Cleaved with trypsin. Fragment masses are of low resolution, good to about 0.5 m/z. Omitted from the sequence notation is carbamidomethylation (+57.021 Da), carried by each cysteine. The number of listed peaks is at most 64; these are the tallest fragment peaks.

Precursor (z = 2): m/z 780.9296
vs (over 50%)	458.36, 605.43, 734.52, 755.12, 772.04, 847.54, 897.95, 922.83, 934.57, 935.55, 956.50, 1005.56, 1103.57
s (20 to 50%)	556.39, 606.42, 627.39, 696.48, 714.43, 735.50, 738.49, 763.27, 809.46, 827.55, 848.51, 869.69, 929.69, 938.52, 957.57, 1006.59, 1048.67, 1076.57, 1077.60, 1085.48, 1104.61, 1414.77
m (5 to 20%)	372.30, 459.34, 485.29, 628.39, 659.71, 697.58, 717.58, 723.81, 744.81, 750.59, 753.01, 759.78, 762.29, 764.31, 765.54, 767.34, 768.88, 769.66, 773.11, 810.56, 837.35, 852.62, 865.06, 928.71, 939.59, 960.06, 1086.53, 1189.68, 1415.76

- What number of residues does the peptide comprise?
  14 amino acid residues.

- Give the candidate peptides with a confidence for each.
  IEELAASIEFPLTK
Estimated probability: 0.99
Runners-up: none close

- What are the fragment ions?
  372.30 = b3, 458.36 = y4, 459.34 = y4 M+1, 485.29 = b4, 556.39 = b5, 605.43 = y5, 606.42 = y5 M+1, 627.39 = b6, 628.39 = b6 M+1, 696.48 = b7-H2O, 697.58 = b7-H2O M+1, 714.43 = b7, 734.52 = y6, 735.50 = y6 M+1, 772.04 = precursor-H2O^2, 809.46 = b8-H2O, 810.56 = b8-H2O M+1, 827.55 = b8, 847.54 = y7, 848.51 = y7 M+1, 934.57 = y8, 935.55 = y8 M+1, 938.52 = b9-H2O, 939.59 = b9-H2O M+1, 956.50 = b9, 957.57 = b9 M+1, 1005.56 = y9, 1006.59 = y9 M+1, 1076.57 = y10, 1077.60 = y10 M+1, 1103.57 = b10, 1104.61 = b10 M+1, 1189.68 = y11, 1414.77 = b13, 1415.76 = b13 M+1

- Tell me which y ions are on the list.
  y4, y5, y6, y7, y8, y9, y10 and y11.

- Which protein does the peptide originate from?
  CAAX prenyl protease (CGI_10012540, K1QAA8), residues 226 to 239 (not unique: other genes encoding it, 1).

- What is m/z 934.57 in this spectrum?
  The signal at m/z 934.57 is annotated y8: the last 8 residues (SIEFPLTK), charge 1+.